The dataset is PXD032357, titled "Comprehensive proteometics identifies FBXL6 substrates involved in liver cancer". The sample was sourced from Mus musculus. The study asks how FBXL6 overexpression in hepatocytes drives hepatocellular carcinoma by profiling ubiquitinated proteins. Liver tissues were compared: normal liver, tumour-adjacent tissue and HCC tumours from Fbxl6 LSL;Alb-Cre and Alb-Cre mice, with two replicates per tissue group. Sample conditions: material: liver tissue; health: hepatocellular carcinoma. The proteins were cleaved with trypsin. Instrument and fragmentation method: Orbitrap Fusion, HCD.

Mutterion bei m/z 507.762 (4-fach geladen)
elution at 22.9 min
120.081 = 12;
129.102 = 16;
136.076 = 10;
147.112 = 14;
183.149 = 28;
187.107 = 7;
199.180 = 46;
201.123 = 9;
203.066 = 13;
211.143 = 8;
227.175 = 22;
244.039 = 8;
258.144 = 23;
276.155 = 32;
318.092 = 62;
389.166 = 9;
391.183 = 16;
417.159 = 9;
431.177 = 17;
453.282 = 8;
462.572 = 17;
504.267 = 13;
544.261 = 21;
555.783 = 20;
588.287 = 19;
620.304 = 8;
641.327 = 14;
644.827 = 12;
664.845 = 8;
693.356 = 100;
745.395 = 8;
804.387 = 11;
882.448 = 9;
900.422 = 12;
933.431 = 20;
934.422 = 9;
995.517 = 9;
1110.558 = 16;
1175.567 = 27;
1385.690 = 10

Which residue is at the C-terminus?
K (lysine).

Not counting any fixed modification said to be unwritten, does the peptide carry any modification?
Yes, modified as follows: a diglycine remnant of ubiquitin on K9.

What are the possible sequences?
ILSDDVPIK[+114.0429]EYHIDEK
Probability correct: 0.99

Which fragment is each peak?
y1 147.112
y2 276.155
y3 391.183
y4 504.267
y5 641.327
y6 804.387
y7 933.431
y8 1175.567
y8++ 588.287
y9++ 644.827
y10++ 693.356
y10+++ 462.572
b2 227.175
b5 544.261
y1-H2O 129.102
y2-H2O 258.144
a2 199.180
int PI-CO 183.149
int LS 201.123
int SD 203.066
int PI 211.143
int SDD 318.092
int SDDV 417.159
int LSDD 431.177
int PIK[+114.0429] 453.282
int PIK[+114.0429]EYH 882.448
imm. Y 136.076